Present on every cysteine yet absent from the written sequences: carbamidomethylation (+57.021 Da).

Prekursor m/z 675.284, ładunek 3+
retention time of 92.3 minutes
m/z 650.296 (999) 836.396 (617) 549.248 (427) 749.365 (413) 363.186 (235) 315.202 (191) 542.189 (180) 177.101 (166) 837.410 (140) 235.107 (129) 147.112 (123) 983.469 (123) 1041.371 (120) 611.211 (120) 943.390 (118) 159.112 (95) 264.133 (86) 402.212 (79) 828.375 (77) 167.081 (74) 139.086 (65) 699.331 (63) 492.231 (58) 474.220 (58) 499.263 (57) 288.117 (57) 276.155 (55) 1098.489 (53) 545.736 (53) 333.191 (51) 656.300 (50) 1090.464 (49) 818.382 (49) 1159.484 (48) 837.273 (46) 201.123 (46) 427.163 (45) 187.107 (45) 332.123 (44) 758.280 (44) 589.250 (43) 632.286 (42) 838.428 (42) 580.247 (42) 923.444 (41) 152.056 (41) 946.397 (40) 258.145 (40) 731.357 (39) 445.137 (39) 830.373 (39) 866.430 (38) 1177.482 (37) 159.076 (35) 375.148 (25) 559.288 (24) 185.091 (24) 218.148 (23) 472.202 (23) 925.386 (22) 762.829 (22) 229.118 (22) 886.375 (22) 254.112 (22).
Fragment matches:
147.112  y1
276.155  y2
363.186  y3
492.231  y4
549.248  y5
650.296  y6
749.365  y7
836.396  y8
983.469  y9
1098.489  y10
1041.371  b8
258.145  y2-18
474.220  y4-18
632.286  y6-18
731.357  y7-18
818.382  y8-18
699.331  b6-98
828.375  b7-98
943.390  b8-98
472.202  b8-98(2+)
1090.464  b9-98
545.736  b9-98(2+)
589.250  b10-98(2+)
159.076  int TG
159.112  int SV-28
187.107  int SV
201.123  int VT
235.107  int FS
288.117  int TGE
375.148  int TGES
Proposed sequence: FKS[+79.9663]PPCEDFSVTGESEK
How sure: confident
Theoretical neutral mass: 2022.8282 Da
Cleavages seen: 10 of 16
Peptide ends: one end was not made by the enzyme

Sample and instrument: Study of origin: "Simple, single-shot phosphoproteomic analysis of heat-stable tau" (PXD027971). Species listed for the study: Macaca mulatta and Rattus norvegicus. Digestion protease: trypsin. The instrument was Q Exactive.